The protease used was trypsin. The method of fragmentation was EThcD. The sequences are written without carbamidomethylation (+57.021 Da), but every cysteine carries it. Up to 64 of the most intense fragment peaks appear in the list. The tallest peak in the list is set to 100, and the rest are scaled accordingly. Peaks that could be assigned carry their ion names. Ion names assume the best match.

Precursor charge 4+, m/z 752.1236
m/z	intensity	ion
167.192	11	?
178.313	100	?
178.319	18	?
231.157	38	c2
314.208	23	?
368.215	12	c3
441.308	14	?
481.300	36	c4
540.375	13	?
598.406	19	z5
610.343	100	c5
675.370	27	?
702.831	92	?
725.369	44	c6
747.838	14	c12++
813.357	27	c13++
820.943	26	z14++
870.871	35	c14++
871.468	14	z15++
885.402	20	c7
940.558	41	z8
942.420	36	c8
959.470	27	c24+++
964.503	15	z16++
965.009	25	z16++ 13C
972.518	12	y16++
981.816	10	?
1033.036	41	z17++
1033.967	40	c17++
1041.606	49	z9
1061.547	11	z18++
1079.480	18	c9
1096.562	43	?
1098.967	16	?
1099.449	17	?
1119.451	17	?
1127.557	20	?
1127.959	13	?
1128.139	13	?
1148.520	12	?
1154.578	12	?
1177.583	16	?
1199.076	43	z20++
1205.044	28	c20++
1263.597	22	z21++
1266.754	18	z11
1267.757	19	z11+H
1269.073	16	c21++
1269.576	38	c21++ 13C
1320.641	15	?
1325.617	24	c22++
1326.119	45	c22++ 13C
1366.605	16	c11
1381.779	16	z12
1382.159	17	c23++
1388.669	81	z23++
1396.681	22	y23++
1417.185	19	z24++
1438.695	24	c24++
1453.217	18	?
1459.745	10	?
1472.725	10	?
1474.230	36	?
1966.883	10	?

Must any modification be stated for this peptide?
No, none to report.

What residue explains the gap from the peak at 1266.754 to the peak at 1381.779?
For a gap of 115.025, the match is aspartate (D), with residue mass 115.027.

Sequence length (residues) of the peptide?
A total of 25 residues.

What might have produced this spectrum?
{"RGHIEDCGHWTQMDKPTEVNQILIK": "99%"}

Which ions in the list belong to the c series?
c2, c3, c4, c5, c6, c7, c8, c9, c11, c12, c13, c14, c17, c20, c21, c22, c23 and c24.

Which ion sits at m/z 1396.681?
You are looking at y23++ at m/z 1396.681, which corresponds to the last 23 residues (HIEDCGHWTQMDKPTEVNQILIK), charge 2+.